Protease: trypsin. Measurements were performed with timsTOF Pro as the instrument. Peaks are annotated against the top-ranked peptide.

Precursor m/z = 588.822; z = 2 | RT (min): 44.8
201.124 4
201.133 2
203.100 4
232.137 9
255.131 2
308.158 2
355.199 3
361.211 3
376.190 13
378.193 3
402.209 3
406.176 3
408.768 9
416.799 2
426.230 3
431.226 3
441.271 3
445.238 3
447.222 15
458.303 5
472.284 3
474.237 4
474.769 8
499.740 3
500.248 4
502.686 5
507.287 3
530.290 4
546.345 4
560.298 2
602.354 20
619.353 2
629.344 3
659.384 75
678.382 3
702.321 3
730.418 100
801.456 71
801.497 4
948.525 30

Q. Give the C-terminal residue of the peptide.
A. Arginine (R)

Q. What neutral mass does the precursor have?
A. In daltons, 1175.629, from (m/z − 1.00728) × 2.

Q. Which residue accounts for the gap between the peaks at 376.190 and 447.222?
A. For a gap of 71.032, the match is alanine (A), with residue mass 71.037.

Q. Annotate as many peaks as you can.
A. 232.137 is y2 | 458.303 is y4 | 602.354 is y6 | 659.384 is y7 | 730.418 is y8 | 801.456 is y9 | 948.525 is y10 | 474.769 is y10²⁺ | 376.190 is b3 | 447.222 is b4 | 500.248 is b5-H2O | 201.124 is a2

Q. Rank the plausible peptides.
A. DLFAAGGSILGR
Confidence: near certain, 99%

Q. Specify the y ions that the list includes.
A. y2, y4, y6, y7, y8, y9 and y10.

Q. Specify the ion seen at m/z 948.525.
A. That peak, m/z 948.525, is y10: the last 10 residues (FAAGGSILGR), charge 1+.